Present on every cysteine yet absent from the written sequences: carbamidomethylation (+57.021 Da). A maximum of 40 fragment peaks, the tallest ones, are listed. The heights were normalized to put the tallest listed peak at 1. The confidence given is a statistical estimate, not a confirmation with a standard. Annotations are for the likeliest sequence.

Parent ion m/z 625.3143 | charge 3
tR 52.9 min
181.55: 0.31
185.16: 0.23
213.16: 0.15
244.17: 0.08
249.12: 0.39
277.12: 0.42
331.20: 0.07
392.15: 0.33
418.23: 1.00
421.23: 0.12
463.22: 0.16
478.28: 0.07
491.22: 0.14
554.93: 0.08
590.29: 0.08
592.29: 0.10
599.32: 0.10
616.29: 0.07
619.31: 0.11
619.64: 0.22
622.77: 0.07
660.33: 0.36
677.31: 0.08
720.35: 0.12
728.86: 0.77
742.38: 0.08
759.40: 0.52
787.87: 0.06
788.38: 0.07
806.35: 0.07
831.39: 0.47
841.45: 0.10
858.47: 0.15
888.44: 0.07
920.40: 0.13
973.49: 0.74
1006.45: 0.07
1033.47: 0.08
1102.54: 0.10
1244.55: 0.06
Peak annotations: 418.23 y4, 590.29 y6 +GD, 677.31 y7 +S, 806.35 y8 +E, 920.40 y9 +N, 1033.47 y10 +L, 787.87 y14²⁺, 831.39 y15²⁺ +S, 592.29 y16³⁺ +L, 213.16 b2 +VL, 841.45 b7, 421.23 b7²⁺, 599.32 b10²⁺ +LNE, 728.86 b13²⁺ +SGD, 720.35 b13-NH3²⁺, 185.16 a2, 619.31 precursor-H2O³⁺, 619.64 precursor-NH3³⁺
Peptide matches:
#1 VLSKEFHLNESGDPSSK	secure
Modifications: none | Formula: C81H128N22O29 | Intensity explained: 48% | Stretches of unproven order: K4-H7, G12-D13, P14-K17
Likely also present: FEDVVNQSSPK [z=2] - 244.17 y2, 277.12 b2, 331.20 y3, 392.15 b3, 491.22 b4, 660.33 y6, 759.40 y7, 858.47 y8, 973.49 y9, 1006.45 b9, 1102.54 y10

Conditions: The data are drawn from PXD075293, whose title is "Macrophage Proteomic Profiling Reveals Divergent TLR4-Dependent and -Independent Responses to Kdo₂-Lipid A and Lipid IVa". The sample is from Mus musculus. Sample details: strain: immortalized bone-marrow-derived macrophages (iBMDM); material: cells; genotype: AOAH knockout; treatment: Pam3CSK4 priming then transfected Kdo2-lipid A (double stimulation); time: 6 h priming then 24 h transfection. Proteins were subjected to digestion with trypsin. Which instrument and fragmentation? LTQ Orbitrap Elite and HCD.